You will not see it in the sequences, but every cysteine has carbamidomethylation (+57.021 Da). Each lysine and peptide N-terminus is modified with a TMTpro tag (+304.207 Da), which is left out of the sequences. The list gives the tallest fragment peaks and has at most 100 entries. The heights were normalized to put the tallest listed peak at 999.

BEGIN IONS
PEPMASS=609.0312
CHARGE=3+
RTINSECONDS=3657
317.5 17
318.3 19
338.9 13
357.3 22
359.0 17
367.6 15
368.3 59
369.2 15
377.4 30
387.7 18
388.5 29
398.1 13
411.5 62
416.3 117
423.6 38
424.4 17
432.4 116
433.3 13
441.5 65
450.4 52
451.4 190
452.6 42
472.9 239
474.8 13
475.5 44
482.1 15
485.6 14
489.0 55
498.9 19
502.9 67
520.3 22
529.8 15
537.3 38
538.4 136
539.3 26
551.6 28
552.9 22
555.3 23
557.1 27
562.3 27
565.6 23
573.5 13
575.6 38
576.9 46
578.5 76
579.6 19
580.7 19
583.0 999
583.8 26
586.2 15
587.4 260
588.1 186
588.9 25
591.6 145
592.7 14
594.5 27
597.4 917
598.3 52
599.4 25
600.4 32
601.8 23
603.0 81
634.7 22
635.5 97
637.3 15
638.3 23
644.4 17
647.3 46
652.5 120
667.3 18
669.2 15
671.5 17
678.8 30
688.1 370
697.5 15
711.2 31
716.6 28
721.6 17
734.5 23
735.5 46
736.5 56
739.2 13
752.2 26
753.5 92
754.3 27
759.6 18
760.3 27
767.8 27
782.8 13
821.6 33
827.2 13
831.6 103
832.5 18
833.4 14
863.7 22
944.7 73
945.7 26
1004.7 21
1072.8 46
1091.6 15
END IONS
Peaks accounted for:
- 451.4: y1 +K
- 538.4: y2 +S
- 652.5: y3 +N
- 753.5: y4 +T
- 441.5: y5^2 +Q
- 475.5: b2 +VA
- 716.6: b4 +LQ
- 831.6: b5 +D
- 416.3: b5^2
- 944.7: b6 +L
- 472.9: b6^2
- 1072.8: b7 +Q
- 587.4: b8^2 +T
- 688.1: b10^2 +NS
- 736.5: y4-NH3
- 432.4: y5-H2O^2
- 635.5: y3-NH3 or b9-H2O^2
- 452.6: y1 M+1
- 539.3: y2 M+1
- 754.3: y4 M+1
- 832.5: b5 M+1
- 945.7: b6 M+1
Top candidate: VALQDLQTNSK
Confidence: 99%
Formula: C67[13C]14H139N17[15N]4O25
Precursor mass error: +6.3 ppm
Backbone bonds with an ion: 8 of 10
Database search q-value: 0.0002
Order not shown by the fragments: V1-A2, L3-Q4

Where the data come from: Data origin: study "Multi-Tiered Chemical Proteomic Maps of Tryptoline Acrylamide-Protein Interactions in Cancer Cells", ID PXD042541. The sample comes from Homo sapiens. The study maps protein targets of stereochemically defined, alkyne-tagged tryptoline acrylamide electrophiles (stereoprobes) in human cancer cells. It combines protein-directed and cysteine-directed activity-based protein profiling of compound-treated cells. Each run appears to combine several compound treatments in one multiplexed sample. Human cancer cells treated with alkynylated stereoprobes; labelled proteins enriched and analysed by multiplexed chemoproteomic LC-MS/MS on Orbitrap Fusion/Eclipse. Digestion was done with trypsin. The experiment used CID for fragmentation. Low-resolution MS/MS; allow 0.5 m/z on fragment masses.